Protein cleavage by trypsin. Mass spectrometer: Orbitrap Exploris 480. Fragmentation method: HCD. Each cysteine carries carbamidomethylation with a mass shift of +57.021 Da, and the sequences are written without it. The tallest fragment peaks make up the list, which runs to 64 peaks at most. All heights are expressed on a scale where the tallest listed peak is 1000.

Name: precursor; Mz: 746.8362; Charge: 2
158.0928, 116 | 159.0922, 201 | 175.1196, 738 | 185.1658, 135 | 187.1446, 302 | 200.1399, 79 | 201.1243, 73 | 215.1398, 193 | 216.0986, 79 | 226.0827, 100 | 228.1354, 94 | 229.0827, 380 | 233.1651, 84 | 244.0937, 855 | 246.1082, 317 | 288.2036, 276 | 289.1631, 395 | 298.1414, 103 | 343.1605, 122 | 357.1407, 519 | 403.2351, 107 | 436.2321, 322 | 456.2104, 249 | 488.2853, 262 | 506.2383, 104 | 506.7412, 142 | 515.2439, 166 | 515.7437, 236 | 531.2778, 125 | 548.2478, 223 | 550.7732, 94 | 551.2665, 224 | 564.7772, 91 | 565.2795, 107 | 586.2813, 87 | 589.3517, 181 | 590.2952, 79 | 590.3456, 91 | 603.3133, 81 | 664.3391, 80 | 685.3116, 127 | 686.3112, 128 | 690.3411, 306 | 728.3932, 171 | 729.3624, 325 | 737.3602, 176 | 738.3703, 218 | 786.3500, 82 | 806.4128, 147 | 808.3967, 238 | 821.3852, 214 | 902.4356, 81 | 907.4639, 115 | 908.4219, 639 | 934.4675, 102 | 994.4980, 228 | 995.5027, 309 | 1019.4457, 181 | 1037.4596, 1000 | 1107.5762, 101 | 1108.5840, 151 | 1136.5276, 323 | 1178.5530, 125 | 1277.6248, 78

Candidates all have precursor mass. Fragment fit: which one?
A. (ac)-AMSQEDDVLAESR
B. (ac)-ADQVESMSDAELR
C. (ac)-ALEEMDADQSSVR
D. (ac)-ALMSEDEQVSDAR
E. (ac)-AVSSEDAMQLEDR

B, (ac)-ADQVESMSDAELR. Matches among the b and y ions: 1 for A, 12 for B, 1 for C, 1 for D and 1 for E.

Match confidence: secure
Fragment matches: y9+ at 1037.4596 | y1+ at 175.1196 | y8+ at 908.4219 | b3+ at 357.1407 | b2+ at 229.0827 | y10+ at 1136.5276 | y6+ at 690.3411 | y2+ at 288.2036 | y4+ at 488.2853 | b4+ at 456.2104 | y7+ at 821.3852 | y9-H2O+ at 1019.4457 | DQV internal at 343.1605 | y1-NH3+ at 158.0928 | y5-NH3+ at 586.2813 | y5+ at 603.3133
Looks chimeric with: RFEDHTKDVLSVAFSVDNR, 3+, precursor 745.71. Ions: y2+ at 289.1631 | b4+ at 548.2478 | y5+ at 590.2952 | b5+ at 685.3116 | y6+ at 737.3602 | b6+ at 786.3500 | y7+ at 808.3967 | y8+ at 907.4639 | y9+ at 994.4980 | y10+ at 1107.5762